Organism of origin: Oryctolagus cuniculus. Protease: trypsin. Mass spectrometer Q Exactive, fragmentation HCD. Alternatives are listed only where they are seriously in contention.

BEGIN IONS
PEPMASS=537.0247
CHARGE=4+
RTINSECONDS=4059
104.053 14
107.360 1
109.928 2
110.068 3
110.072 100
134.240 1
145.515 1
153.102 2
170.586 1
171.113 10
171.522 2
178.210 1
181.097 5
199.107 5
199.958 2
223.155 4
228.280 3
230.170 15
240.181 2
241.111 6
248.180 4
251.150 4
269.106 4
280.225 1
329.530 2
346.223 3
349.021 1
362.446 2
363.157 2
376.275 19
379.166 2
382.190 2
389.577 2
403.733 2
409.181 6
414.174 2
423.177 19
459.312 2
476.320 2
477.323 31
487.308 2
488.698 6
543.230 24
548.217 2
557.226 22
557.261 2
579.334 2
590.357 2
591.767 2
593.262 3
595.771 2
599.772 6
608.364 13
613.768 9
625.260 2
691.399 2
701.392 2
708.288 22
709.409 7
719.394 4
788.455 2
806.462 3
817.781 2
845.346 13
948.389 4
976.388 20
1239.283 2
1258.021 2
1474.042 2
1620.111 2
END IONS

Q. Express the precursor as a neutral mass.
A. Take the m/z, subtract 1.00728, multiply what remains by 4, and you get 2144.070 Da.

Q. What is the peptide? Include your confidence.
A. [+229.1629]-C[+45.9877]VDDHMHLIPTMTK[+229.1629]
Confidence: 0.99

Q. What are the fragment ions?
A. 104.053 (immonium M), 110.072 (immonium H), 171.113 (internal PT-CO), 181.097 (internal PT-H2O), 199.107 (internal PT), 223.155 (internal HL-CO), 230.170 (intact tag), 241.111 (internal HM-CO), 251.150 (internal HL), 269.106 (internal HM), 376.275 (y1), 379.166 (b1), 382.190 (internal MHL), 403.733 (y5++), 414.174 (b5-H2O++), 423.177 (b5++), 459.312 (y2-H2O), 477.323 (y2), 488.698 (b6++), 548.217 (b7-H2O++), 557.226 (b7++), 590.357 (y3-H2O), 593.262 (b3), 608.364 (y3), 613.768 (b8++), 691.399 (y4-H2O), 708.288 (b4), 709.409 (y4), 719.394 (y10++), 788.455 (y5-H2O), 806.462 (y5), 845.346 (b5), 948.389 (a6), 976.388 (b6)